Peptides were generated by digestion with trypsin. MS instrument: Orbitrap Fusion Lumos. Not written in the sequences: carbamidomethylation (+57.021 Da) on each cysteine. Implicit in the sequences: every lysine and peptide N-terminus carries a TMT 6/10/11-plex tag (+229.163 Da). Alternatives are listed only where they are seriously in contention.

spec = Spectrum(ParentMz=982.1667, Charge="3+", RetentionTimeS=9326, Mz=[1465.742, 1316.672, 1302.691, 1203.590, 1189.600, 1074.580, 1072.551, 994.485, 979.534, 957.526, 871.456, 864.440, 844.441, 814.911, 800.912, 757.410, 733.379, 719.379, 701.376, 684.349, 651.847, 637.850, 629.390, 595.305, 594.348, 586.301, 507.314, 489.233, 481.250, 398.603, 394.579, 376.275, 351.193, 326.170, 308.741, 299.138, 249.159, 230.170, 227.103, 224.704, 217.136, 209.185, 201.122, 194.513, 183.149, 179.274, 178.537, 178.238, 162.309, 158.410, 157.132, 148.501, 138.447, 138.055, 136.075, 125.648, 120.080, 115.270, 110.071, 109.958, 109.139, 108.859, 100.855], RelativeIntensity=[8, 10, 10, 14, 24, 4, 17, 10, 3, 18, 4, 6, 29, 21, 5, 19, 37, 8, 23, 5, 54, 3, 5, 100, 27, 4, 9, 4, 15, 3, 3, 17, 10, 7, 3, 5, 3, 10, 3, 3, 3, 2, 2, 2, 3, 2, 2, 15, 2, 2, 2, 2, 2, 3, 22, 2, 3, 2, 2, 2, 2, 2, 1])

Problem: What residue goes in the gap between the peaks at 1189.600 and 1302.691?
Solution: Here the gap is 113.091, a match for leucine or isoleucine (L/I) with its residue mass of 113.084.

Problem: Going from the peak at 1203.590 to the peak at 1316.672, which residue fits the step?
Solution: Subtraction gives 113.082, which matches the residue mass of leucine or isoleucine (L/I) (113.084).

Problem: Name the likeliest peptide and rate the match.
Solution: RAEDYPIDLYYLMDLSYSMK, 0.99

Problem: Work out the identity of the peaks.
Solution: {"136.08": "Imm-Y", "201.12": "internal-LS", "230.17": "whole tag", "326.17": "internal-PID", "351.19": "b4^2", "376.28": "y1", "481.25": "b6^2", "489.23": "internal-DYPI", "507.31": "y2", "586.30": "b8-H2O^2", "594.35": "y3", "595.31": "b8^2", "651.85": "b9^2", "684.35": "b4-NH3", "701.38": "b4", "733.38": "b10^2", "757.41": "y4", "814.91": "b11^2", "844.44": "y5", "864.44": "b5", "871.46": "b12^2", "957.53": "y6", "994.49": "b14^2", "1072.55": "y7", "1074.58": "b7", "1189.60": "b8", "1203.59": "y8", "1302.69": "b9", "1316.67": "y9", "1465.74": "b10"}